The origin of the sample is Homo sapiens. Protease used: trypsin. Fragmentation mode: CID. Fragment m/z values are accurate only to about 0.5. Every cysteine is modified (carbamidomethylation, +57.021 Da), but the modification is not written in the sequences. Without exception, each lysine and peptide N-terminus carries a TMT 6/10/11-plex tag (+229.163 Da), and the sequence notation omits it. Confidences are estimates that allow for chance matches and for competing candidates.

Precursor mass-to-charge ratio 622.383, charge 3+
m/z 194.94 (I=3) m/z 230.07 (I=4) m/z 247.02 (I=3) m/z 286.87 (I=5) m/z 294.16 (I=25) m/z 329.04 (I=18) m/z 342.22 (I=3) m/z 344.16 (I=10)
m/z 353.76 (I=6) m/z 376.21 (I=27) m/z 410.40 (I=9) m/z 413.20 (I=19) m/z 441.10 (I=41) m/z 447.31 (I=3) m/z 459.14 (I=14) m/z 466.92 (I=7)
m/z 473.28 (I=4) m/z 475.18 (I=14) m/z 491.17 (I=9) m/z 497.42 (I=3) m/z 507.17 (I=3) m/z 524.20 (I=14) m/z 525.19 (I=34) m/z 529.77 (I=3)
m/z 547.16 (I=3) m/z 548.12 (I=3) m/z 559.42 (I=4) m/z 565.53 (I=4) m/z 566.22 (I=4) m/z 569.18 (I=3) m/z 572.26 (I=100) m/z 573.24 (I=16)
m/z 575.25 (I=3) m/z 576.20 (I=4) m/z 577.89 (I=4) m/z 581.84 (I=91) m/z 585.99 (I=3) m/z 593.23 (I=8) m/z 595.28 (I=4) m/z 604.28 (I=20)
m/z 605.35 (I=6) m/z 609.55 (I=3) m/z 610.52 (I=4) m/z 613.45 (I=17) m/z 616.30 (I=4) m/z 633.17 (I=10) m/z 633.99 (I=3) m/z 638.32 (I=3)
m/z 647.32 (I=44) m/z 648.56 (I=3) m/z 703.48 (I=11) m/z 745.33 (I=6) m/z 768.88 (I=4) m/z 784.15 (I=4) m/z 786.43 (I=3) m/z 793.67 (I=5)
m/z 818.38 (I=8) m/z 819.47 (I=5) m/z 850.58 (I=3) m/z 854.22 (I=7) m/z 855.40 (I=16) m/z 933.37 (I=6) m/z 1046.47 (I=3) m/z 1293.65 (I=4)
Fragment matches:
* 376.21 = y_1 +K
* 475.18 = y_2 +V
* 572.26 = y_3 +P
* 703.48 = y_4 +M
* 818.38 = y_5 +D
* 933.37 = y_6 +D
* 1046.47 = y_7 +L
* 593.23 = b_3 +LLH
* 353.76 = b_4 2+ +L
* 410.40 = b_5 2+ +L
* 581.84 = b_8 2+ +LDD
* 1293.65 = b_9 +M
* 647.32 = b_9 2+
* 745.33 = b_11 2+ +PV
* 575.25 = b_3-H2O
* 524.20 = b_7 2+ or y_7 2+
* 573.24 = y_3 M+1
Shortlist:
1. LLHLLLDDMPVK (confidence 99%)
Share of listed intensity explained: 50%
Bond coverage: 9 of 11
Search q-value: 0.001
Protein: Nuclear pore complex protein Nup205 (NUP205, Q92621)
Organism: Homo sapiens
Observed mass: 1864.127 Da
Stretches of unproven order: L1-H3